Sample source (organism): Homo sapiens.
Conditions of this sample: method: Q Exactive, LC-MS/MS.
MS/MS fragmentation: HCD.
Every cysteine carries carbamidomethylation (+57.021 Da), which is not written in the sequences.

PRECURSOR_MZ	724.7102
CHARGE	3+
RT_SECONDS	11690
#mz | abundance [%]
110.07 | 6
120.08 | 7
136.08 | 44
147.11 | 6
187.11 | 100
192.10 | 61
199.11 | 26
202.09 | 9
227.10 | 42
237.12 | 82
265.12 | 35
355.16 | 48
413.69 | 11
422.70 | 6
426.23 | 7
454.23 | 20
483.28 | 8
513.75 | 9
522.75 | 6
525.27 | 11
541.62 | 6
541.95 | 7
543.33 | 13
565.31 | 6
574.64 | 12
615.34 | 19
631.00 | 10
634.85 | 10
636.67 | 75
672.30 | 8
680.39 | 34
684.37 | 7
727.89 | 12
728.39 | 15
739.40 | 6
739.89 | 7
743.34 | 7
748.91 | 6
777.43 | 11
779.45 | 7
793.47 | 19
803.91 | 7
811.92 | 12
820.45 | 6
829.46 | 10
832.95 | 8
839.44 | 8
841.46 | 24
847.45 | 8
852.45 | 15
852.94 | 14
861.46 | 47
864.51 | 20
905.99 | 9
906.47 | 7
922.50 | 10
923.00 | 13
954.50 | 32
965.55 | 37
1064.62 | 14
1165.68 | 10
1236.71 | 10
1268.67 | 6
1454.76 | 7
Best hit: YTPEQVAM[Oxidation]ATVTALHRTVPA
How sure: 99%
Could also be: none close
PTMs: oxidation on M8
Chemical formula: C95H154N26O30S
Monoisotopic mass: 2171.1045 Da
Explained intensity: 68%
Organism: Homo sapiens
Neutral mass: 2171.109 Da
Order not fixed by the main ion series: Y1-T2, A7-M8, R16-V18, P19-A20
Fragment annotation:
- 187.11: y2
- 237.12: a2
- 636.67: y18^3+
- 355.16: int PEQ
- 136.08: immonium Y
- 227.10: int PE
- 965.55: y9
- 265.12: b2
- 680.39: y6
- 954.50: y18^2+
- 199.11: int TP
- 841.46: y16^2+
- 454.23: int PEQV
- 864.51: y8
- 793.47: y7
- 728.39: y14^2+ M+1
- 1064.62: y10
- 543.33: y5
- 923.00: y18-64^2+ M+1
- 727.89: y14^2+
- 777.43: y15^2+
- 525.27: int PEQVA
- 1165.68: y11
- 1236.71: y12
- 922.50: y18-64^2+
- 905.99: y17^2+
- 483.28: y9^2+
- 672.30: int PEQVAM[Oxidation]
- 832.95: y16-17^2+
- 1454.76: y14
- 110.07: immonium H